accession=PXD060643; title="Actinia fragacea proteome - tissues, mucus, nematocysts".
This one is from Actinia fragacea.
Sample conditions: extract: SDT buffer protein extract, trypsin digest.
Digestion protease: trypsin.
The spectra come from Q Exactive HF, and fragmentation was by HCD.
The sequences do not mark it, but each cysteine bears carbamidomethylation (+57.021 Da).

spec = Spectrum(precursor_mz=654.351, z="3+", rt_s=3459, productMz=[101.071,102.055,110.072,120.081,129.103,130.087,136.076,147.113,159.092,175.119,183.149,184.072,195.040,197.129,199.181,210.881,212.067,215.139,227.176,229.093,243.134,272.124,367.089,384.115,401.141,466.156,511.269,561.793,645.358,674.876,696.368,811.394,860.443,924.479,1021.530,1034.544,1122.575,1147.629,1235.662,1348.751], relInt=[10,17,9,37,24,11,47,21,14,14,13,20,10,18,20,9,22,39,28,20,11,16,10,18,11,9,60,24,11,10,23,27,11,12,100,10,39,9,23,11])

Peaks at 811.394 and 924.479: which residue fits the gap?
Observed 113.085, residue mass 113.084, matched to leucine or isoleucine (L/I).

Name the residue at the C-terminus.
Arginine, R.

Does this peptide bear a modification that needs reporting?
Negative.

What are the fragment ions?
{"Imm-E": 102.06, "Imm-Y": 136.08, "y1": 175.12, "internal LT-18": 197.13, "internal IL-28": 199.18, "b2-17": 212.07, "internal LT": 215.14, "internal IL": 227.18, "b2": 229.09, "internal GDV": 272.12, "b4-17": 384.12, "b4": 401.14, "y8^2": 511.27, "y9^2": 561.79, "y11^2": 674.88, "y5": 696.37, "y6": 811.39, "y7": 924.48, "y8": 1021.53, "y9": 1122.58, "y10": 1235.66, "y11": 1348.75}

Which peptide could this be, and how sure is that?
NNGDVILLTPLDYETKR
Estimated probability: 99%

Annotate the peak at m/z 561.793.
m/z 561.793 is assigned as y9^2, that is, the last 9 residues (TPLDYETKR), charge 2+.

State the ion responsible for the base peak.
That peak, m/z 1021.530, is y8: the last 8 residues (PLDYETKR), charge 1+.

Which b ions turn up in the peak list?
b2 and b4.

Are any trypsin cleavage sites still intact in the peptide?
1 left uncut: after K16.